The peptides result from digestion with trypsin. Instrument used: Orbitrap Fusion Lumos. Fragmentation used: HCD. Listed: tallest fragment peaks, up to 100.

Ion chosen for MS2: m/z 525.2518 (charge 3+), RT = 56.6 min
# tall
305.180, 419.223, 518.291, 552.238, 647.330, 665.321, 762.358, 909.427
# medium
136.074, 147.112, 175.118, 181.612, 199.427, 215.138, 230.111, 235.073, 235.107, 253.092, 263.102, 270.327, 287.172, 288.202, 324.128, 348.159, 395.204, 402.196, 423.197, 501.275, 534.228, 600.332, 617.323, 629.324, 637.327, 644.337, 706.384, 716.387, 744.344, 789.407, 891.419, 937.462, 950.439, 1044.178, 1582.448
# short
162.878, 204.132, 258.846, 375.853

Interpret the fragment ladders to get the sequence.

In neutral form, the 3+ precursor at m/z 525.2518 has a mass of 1572.734 Da.

y ladder (C-terminus first), start = water + proton (19.018):
y1 147.112: +128.094 = K
y2 204.132: +57.020 = G
y3 305.180: +101.048 = T
y4 419.223: +114.043 = N
y5 518.291: +99.068 = V
y6 647.330: +129.039 = E
y7 762.358: +115.028 = D
y8 909.427: +147.069 = F
Gap between the last y ion and the whole peptide (MH+): 664.31 = an open gap

From the N-terminus, the b series, with one proton (1.007) as its origin:
b2 253.092: +252.085 = maybe D + H; order not shown
b3 324.128: +71.036 = A
b4 423.197: +99.069 = V
b5 552.238: +129.041 = E
b6 665.321: +113.083 = L/I

Combined: [252.085]AVELFDEVNTGK. These steps give only the mass of each gap. Leu and Ile weigh the same, so both are written L.

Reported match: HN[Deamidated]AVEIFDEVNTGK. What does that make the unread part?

Gap 252.085 -> HN[Deamidated] (252.086)
Its calculated mass is 1572.742 Da, and the precursor gives 1572.734.

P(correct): 98%
Fragment matches:
  147.112 y1
  204.132 y2
  305.180 y3
  419.223 y4
  518.291 y5
  647.330 y6
  762.358 y7
  909.427 y8
  253.092 b2
  324.128 b3
  423.197 b4
  552.238 b5
  665.321 b6
  287.172 y3-H2O
  402.196 y4-NH3
  629.324 y6-H2O
  744.344 y7-H2O
  891.419 y8-H2O
  534.228 b5-H2O
  395.204 a4
  637.327 a6
  235.107 int FD-CO
  263.102 int FD